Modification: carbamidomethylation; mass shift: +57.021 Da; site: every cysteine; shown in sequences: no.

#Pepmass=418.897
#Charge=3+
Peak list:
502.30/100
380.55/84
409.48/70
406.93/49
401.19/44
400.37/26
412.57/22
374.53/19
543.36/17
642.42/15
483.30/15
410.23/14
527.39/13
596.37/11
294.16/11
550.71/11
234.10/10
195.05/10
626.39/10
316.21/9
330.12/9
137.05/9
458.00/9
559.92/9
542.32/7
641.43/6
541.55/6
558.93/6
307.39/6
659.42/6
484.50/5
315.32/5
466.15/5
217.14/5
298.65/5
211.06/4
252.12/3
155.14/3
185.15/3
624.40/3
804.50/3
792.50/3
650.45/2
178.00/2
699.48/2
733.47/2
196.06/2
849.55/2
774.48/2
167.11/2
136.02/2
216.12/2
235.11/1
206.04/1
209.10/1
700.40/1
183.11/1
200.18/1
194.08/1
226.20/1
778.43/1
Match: DK(+8)AQAHIEAGAK(+8)
Est. probability: 0.99
PTMs: a heavy SILAC label on K2 and a heavy SILAC label on K12; Elemental formula: C40[13C]12H87N13[15N]4O18; Intensity explained: 41%; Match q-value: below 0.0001; Precursor neutral mass: 1253.669 Da
Fragment assignments:
137.05 y1-H2O
155.14 y1
234.10 b2-H2O
252.12 b2
298.65 y6++
330.12 b6++
380.55 y11+++
458.00 y9-H2O++
466.15 y5-NH3
483.30 y5
484.50 y5 M+1
502.30 y10++
550.71 b11++
596.37 y6
659.42 b6
733.47 y7
804.50 y8

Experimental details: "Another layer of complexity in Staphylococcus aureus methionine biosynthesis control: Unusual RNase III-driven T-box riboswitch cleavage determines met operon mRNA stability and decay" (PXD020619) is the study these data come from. Sampled organism(s): Staphylococcus aureus subsp. aureus str. Newman. Conditions of this sample: strain: Newman; material: cells; medium: chemically defined medium without methionine; treatment: methionine addition after methionine deprivation; dose: 10 mM methionine. Peptides were generated by digestion with trypsin. MS2 resolution: low (0.5 m/z tolerance).